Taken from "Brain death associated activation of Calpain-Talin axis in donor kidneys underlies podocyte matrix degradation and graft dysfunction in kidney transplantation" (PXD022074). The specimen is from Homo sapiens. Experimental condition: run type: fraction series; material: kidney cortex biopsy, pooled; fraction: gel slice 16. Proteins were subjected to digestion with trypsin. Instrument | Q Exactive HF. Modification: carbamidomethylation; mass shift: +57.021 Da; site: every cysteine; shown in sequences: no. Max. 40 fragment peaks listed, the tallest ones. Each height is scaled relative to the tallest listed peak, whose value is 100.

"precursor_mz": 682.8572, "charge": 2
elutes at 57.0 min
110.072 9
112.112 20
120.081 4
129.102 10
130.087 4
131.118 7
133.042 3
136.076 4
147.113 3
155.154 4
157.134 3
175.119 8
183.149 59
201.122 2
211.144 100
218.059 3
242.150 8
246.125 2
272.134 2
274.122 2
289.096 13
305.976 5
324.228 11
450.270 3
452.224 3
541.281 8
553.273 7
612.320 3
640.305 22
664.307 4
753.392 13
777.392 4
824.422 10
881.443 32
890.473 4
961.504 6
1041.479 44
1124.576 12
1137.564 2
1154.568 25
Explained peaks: a1 = 112.112, imm C(cam) = 133.042, imm Y = 136.076, y1 = 175.119, a2 = 183.149, internal IS = 201.122, b2 = 211.144, internal CG = 218.059, internal GAI = 242.150, internal IC-CO = 246.125, y2-NH3 = 272.134, internal IC = 274.122, internal CGA = 289.096, b3 = 324.228, y3 = 452.224, b5 = 541.281, y4 = 553.273, b6 = 612.320, y5 = 640.305, y6 = 753.392, y7 = 824.422, y8 = 881.443, y9 = 1041.479, y10 = 1154.568
ID: (+26)-IAICGAISTYNR [high]
PTMs: an acetaldehyde adduct on the N-terminus
Theoretical neutral mass: 1363.6918 Da
Share of listed intensity explained: 83%
Cleavages seen: 9 of 11
Source protein: Prostaglandin reductase 1 (PTGR1, Q14914)
Protein positions: 236-247
Organism: Homo sapiens
Order not shown by the fragments: I1-A2, Y10-N11